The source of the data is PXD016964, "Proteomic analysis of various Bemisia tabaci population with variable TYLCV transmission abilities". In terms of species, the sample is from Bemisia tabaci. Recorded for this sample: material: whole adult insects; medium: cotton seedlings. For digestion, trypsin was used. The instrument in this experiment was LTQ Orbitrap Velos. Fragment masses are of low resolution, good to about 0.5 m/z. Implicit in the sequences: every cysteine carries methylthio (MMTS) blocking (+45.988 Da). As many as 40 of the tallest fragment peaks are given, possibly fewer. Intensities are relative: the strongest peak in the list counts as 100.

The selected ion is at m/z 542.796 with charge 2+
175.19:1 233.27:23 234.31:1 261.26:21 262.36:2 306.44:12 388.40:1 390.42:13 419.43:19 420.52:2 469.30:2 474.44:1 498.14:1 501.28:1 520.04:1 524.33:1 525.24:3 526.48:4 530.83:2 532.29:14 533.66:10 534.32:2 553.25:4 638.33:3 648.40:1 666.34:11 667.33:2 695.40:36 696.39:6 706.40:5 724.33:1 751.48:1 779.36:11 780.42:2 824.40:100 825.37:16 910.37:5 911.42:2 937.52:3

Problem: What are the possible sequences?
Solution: FLEYLLMR (99%)

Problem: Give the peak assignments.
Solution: 824.40 is y6, 695.40 is y5, 233.27 is a2, 261.26 is b2, 419.43 is y3, 825.37 is y6 isotope, 532.29 is y4, 666.34 is b5, 779.36 is b6, 533.66 is prec-H2O²⁺, 696.39 is y5 isotope, 910.37 is b7, 553.25 is b4, 525.24 is a4, 638.33 is a5, 937.52 is y7, 780.42 is b6 isotope, 469.30 is y7²⁺, 420.52 is y3 isotope, 667.33 is b5 isotope, 911.42 is b7 isotope

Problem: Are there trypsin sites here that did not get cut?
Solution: The peptide contains none.

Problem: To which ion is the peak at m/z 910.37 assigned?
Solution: m/z 910.37 = b7; the first 7 residues (FLEYLLM), charge 1+.

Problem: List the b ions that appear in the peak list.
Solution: b2, b4, b5, b6 and b7.